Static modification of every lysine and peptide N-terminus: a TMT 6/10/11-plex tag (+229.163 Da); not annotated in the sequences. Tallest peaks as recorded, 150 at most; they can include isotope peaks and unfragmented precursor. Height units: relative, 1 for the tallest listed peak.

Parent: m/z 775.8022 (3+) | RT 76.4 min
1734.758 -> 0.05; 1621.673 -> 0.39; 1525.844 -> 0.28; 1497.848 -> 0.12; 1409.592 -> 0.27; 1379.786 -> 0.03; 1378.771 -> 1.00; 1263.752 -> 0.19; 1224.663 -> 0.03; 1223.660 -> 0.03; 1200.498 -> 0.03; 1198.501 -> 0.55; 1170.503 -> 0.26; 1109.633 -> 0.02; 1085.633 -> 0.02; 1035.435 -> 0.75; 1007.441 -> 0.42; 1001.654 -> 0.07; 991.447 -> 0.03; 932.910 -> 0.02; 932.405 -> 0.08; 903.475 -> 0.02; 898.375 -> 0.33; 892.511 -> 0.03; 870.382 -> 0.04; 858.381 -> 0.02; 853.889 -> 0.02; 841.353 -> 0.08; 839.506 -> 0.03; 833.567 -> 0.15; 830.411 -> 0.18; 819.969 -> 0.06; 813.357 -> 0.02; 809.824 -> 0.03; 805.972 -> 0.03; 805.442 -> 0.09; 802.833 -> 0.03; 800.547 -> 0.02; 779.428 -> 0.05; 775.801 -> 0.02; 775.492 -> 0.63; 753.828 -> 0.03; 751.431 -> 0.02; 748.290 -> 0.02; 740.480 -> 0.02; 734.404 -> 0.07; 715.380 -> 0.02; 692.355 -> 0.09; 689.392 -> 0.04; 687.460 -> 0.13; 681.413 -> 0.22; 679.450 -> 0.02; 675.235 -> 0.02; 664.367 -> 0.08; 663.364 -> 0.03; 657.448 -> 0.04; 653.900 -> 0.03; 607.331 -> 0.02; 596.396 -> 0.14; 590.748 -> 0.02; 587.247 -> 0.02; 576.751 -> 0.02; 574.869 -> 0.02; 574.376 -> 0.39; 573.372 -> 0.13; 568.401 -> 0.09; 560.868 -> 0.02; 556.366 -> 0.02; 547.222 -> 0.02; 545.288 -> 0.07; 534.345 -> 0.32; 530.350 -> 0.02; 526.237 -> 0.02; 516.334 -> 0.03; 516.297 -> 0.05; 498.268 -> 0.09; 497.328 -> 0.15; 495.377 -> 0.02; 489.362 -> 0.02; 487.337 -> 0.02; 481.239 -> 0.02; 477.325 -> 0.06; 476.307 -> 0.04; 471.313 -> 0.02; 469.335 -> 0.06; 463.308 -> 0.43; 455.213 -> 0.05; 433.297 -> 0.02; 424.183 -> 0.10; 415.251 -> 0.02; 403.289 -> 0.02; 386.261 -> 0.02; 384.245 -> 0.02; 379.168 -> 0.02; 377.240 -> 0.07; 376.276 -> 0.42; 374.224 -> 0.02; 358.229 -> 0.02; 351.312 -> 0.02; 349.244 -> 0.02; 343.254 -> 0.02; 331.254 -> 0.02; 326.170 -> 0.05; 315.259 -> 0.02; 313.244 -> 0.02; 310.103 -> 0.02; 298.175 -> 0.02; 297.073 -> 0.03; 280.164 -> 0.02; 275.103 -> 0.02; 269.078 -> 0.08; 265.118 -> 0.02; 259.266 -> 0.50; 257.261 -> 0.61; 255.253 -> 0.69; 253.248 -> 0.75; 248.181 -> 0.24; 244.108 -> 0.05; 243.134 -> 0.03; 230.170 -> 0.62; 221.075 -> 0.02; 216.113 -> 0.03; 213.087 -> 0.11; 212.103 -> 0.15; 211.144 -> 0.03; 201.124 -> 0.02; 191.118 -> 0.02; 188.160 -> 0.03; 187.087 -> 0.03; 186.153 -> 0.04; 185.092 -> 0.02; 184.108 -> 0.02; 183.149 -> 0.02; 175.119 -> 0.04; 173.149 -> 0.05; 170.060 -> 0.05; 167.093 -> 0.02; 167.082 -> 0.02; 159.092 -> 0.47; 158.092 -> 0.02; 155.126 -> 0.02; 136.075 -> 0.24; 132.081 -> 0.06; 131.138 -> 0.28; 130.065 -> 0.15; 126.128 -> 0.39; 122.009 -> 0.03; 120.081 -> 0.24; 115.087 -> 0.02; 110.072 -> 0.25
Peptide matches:
  FVKPAFDDFILPTK (0.99)
Mods: only the fixed ones; Elemental formula: C105[13C]12H180N19[15N]3O26; Precursor error: +4.1 ppm; Intensity explained: 27%; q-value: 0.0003; Precursor neutral mass: 2324.385 Da; Residues the ladder does not order: P4-A5
Peaks accounted for:
- y1, 376.276
- y2, 477.325
- y3, 574.376
- y4, 687.460
- y5, 800.547
- b1, 377.240
- b2, 476.307
- b3, 833.567
- b5, 1001.654
- b6²⁺, 574.869
- b7, 1263.752
- b8, 1378.771
- b9, 1525.844
- b10²⁺, 819.969
- y3-H2O, 556.366
- a1, 349.244
- a9, 1497.848
- precursor³⁺, 775.801
- F immonium, 120.081
- cleaved tag, 230.170
- reporter, 126.128
- reporter, 131.138
- b8 isotope, 1379.786

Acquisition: Source organism: Lathyrus oleraceus subsp. oleraceus. Recorded for this sample: material: seed protein isolate. Enzyme: trypsin. For these measurements the instrument was Q Exactive.